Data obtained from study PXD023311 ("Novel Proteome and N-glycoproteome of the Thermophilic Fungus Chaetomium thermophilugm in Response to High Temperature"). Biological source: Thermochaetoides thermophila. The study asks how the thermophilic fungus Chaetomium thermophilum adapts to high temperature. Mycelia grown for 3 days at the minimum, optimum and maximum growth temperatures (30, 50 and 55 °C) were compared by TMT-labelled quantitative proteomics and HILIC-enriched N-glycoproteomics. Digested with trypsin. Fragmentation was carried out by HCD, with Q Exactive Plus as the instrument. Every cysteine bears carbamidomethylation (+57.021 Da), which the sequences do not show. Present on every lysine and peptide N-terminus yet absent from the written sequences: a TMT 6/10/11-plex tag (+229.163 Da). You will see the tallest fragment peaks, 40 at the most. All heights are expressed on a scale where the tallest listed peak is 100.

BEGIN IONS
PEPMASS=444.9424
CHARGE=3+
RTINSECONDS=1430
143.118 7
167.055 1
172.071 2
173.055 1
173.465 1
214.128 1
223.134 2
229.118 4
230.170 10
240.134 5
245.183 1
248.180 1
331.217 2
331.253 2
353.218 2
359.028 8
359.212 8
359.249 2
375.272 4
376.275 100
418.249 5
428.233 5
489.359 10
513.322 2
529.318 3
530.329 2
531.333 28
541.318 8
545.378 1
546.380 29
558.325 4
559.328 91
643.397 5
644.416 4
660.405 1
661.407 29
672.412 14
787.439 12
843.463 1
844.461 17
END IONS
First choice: ESLIDGIK
Probability: 0.99
Mods: only the fixed ones
Precursor mass error: -0.9 ppm
Bonds covered: 6 of 7
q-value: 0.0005
Source protein: Adenosylhomocysteinase (CTHT_0031560, G0S4M7)
Residues the ladder does not order: S2-L3
Identified fragments:
m/z 173.055: internal DG
m/z 229.118: internal ID
m/z 230.170: cleaved tag
m/z 245.183: y2 2+
m/z 331.217: a1
m/z 359.212: b1
m/z 359.249: y1-NH3
m/z 376.275: y1
m/z 418.249: a2
m/z 428.233: b2-H2O
m/z 489.359: y2
m/z 531.333: a3
m/z 541.318: b3-H2O
m/z 546.380: y3
m/z 559.328: b3
m/z 643.397: y4-H2O
m/z 644.416: a4
m/z 661.407: y4
m/z 672.412: b4
m/z 787.439: b5
m/z 844.461: b6